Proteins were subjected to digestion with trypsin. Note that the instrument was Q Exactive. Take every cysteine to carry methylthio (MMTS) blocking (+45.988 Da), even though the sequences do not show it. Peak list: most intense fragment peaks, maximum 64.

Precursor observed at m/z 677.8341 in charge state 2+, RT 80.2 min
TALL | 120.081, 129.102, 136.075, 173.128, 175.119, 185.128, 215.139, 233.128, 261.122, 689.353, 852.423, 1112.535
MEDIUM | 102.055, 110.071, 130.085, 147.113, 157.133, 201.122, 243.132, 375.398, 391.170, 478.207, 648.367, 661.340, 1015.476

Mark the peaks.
[(852.423, "y7"), (689.353, "y6"), (233.128, "int(PY-CO)"), (1112.535, "y9"), (136.075, "imm Y"), (175.119, "y1"), (215.139, "a2"), (261.122, "int(PY)"), (173.128, "int(SL-CO)"), (201.122, "int(SL)"), (243.132, "b2"), (1015.476, "y8"), (102.055, "imm E")]

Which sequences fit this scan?
IEPYYGSLQER
Posterior probability: 99%
Next best: none

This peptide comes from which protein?
ATP-dependent helicase FUN30 (FUN30, P31380), residues 648 to 658.

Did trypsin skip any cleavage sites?
It has none.